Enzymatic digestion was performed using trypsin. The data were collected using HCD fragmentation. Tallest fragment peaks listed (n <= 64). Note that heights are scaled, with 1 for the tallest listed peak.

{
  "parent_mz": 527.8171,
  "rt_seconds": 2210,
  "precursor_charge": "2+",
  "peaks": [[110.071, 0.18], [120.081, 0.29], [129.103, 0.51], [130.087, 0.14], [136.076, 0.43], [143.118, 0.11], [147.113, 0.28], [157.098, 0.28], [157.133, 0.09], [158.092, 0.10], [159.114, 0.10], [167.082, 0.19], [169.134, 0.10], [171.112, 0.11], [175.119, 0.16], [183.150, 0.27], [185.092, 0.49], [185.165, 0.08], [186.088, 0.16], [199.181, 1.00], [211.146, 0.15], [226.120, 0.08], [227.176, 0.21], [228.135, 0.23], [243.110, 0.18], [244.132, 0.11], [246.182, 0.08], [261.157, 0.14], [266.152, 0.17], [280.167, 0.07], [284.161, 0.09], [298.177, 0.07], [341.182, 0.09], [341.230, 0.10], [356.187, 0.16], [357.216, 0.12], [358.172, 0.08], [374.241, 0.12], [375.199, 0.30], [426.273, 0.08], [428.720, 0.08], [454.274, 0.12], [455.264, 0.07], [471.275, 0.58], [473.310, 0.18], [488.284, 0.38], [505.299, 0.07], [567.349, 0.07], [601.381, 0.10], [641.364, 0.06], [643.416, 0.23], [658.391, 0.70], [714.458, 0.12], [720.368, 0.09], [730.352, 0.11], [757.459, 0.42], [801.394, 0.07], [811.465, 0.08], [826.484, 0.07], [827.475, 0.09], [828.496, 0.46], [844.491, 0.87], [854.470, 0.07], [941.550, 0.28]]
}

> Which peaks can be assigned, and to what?
y1 147.113
y2 261.157
y3 375.199
y4 488.284
y6 658.391
y7 757.459
y8 844.491
y9 941.550
y9^2+ 471.275
b2 211.146
b3 298.177
b6 567.349
y1-H2O 129.103
y1-NH3 130.087
y2-NH3 244.132
y3-NH3 358.172
y6-NH3 641.364
y8-H2O 826.484
b3-H2O 280.167
a2 183.150
internal GI-CO 143.118
internal VG 157.098
internal PS-H2O 167.082
internal GI 171.112
internal PS 185.092
internal LN 228.135
internal PSV-H2O 266.152
internal PSV 284.161
internal PSVG 341.182
internal SVGI 357.216
internal ILNN 455.264

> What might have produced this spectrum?
1) IPSVGILNNK - 0.99
Probably mixed in: LINAGIVQVK, 2+, precursor 527.83. Ions: b2 227.176, y2 246.182, y3 374.241, y4 473.310, y6 643.416, y7 714.458, y8 828.496